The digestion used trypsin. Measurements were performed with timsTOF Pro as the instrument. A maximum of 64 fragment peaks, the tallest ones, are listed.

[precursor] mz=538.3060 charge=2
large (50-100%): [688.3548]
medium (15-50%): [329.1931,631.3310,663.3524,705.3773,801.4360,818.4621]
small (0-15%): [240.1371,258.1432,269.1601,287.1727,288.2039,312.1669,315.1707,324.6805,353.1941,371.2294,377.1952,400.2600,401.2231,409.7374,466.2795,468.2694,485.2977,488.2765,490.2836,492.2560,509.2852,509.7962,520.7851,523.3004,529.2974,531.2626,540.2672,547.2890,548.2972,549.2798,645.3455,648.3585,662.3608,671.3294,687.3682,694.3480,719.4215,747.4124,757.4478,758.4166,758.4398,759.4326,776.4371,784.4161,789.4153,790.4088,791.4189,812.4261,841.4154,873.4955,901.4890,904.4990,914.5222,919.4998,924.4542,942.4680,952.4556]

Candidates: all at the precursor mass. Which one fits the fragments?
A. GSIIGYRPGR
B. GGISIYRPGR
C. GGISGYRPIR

Final answer: A, GSIIGYRPGR. Matching the b and y ions to the spectrum gives 14 for A, 8 for B and 4 for C.

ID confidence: 0.99
Interpreted peaks:
- 240.1371: b3-H2O
- 258.1432: b3
- 312.1669: y3-NH3
- 324.6805: y5++
- 329.1931: y3
- 353.1941: y6++
- 371.2294: b4
- 377.1952: internal GYR
- 401.2231: y7-NH3++
- 409.7374: y7++
- 466.2795: y8++
- 468.2694: y4-NH3
- 485.2977: y4
- 509.7962: y9++
- 529.2974: precursor-H2O++
- 631.3310: y5-NH3
- 648.3585: y5
- 688.3548: y6-NH3
- 705.3773: y6
- 719.4215: a7
- 747.4124: b7
- 801.4360: y7-NH3
- 818.4621: y7
- 873.4955: a9
- 901.4890: b9
- 914.5222: y8-NH3